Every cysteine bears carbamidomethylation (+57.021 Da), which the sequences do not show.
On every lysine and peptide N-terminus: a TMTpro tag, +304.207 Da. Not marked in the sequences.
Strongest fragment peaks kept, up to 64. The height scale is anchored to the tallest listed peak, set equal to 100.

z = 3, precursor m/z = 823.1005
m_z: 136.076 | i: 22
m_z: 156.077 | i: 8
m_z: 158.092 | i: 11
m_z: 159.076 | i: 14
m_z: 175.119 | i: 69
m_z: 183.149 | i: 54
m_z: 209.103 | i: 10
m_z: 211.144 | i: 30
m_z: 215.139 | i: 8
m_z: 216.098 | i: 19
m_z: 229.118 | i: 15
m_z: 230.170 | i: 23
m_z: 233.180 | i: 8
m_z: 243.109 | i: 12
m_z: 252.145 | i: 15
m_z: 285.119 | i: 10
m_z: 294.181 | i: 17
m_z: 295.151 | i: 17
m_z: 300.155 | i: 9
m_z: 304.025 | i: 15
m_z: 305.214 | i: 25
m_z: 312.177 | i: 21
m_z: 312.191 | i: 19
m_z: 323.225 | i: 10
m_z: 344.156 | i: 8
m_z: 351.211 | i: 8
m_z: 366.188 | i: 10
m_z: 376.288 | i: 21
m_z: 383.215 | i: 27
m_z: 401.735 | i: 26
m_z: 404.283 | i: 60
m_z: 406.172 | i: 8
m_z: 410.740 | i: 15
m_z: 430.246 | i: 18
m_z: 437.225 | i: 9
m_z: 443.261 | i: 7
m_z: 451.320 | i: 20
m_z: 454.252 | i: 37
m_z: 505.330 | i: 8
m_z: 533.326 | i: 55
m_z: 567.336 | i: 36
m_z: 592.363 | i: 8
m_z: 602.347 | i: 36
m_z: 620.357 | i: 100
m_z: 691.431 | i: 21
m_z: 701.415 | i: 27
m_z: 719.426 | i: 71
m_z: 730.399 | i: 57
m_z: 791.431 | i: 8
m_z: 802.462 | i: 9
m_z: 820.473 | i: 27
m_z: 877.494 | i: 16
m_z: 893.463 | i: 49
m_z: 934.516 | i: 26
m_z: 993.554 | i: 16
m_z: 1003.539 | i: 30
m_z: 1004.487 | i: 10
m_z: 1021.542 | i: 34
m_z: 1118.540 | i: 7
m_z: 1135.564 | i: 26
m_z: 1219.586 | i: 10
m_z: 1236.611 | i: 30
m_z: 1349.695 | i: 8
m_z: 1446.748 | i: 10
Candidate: VESVTGGSPLTNQYYLAAHR
Estimated confidence: confident
Mods: only the fixed ones
Elemental formula: C103[13C]7H172N28[15N]2O34
Calculated monoisotopic mass: 2466.2828 Da
Intensity explained: 85%
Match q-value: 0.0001
Protein: All-trans-retinol 13,14-reductase (Retsat, Q8VHE9)
Measured neutral mass: 2466.280 Da
Stretches of unproven order: N12-Q13
Matched peaks: 175.119 = y1 +R; 312.177 = y2 +H; 383.215 = y3 +A; 454.252 = y4 +A; 567.336 = y5 +L; 730.399 = y6 +Y; 893.463 = y7 +Y; 1135.564 = y9 +NQ; 1236.611 = y10 +T; 1349.695 = y11 +L; 404.283 = b1 +V; 533.326 = b2 +E; 620.357 = b3 +S; 719.426 = b4 +V; 820.473 = b5 +T; 877.494 = b6 +G; 934.516 = b7 +G; 1021.542 = b8 +S; 158.092 = y1-NH3; 295.151 = y2-NH3; 366.188 = y3-NH3; 437.225 = y4-NH3; 1004.487 = y8-NH3; 1118.540 = y9-NH3; 1219.586 = y10-NH3; 602.347 = b3-H2O; 701.415 = b4-H2O; 802.462 = b5-H2O; 1003.539 = b8-H2O; 376.288 = a1; 505.330 = a2; 592.363 = a3; 691.431 = a4; 993.554 = a8; 159.076 = int TG; 183.149 = int PL-CO; 209.103 = int AH; 211.144 = int PL; 215.139 = int LT; 216.098 = int TN; 243.109 = int NQ; 294.181 = int PLT-H2O; 312.191 = int PLT; 344.156 = int TNQ; 406.172 = int NQY; 136.076 = immonium Y; 305.214 = intact tag

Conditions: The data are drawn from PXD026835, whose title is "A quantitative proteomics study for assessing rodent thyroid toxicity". The material is from Rattus norvegicus. Conditions of this sample: strain: Wistar (RjHan:WI), male; material: liver; fraction: 2. Digestion protease: trypsin. Instrument: Q Exactive HF, HCD.